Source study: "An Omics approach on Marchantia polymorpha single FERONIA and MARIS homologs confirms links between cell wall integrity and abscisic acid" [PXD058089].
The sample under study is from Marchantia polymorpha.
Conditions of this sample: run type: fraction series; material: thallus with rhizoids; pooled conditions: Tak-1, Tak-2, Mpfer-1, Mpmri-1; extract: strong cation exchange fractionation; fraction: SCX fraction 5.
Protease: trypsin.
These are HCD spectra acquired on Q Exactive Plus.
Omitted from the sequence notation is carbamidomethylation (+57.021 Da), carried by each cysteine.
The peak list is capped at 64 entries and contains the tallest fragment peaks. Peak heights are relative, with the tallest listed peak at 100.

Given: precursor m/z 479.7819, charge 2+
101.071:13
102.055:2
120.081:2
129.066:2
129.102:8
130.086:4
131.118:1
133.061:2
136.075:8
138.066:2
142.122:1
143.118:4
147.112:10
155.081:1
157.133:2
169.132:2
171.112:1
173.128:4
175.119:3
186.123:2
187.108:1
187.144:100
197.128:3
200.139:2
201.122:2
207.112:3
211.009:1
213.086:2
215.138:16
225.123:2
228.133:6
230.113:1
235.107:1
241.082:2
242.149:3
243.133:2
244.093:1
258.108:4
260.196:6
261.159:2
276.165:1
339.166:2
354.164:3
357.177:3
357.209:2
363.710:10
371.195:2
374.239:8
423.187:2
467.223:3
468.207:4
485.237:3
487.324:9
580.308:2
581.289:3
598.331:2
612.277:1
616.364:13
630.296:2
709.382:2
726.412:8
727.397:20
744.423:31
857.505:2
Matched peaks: 147.112 is y1 +K | 260.196 is y2 +L | 374.239 is y3 +N | 487.324 is y4 +L | 616.364 is y5 +E | 744.423 is y6 +Q | 857.505 is y7 +L | 215.138 is b2 +TL | 129.102 is y1-H2O | 130.086 is y1-NH3 | 357.209 is y3-NH3 | 726.412 is y6-H2O | 727.397 is y6-NH3 | 363.710 is y6-H2O²⁺ | 197.128 is b2-H2O | 187.144 is a2 | 200.139 is internal-LN-CO | 225.123 is internal-EL-H2O | 228.133 is internal-LN | 230.113 is internal-QE-CO | 242.149 is internal-LQ | 243.133 is internal-EL | 258.108 is internal-QE | 339.166 is internal-ELN-H2O | 357.177 is internal-ELN | 485.237 is internal-QELN | 101.071 is immonium Q | 102.055 is immonium E
Putative IDs:
  TLQELNLK (very high)
Modifications: none
Formula: C42H75N11O14
Monoisotopic mass: 957.5495 Da
Error: -0.3 ppm
Explained intensity: 78%
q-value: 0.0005
Observed mass: 957.549 Da
Residues whose order the peaks leave open: none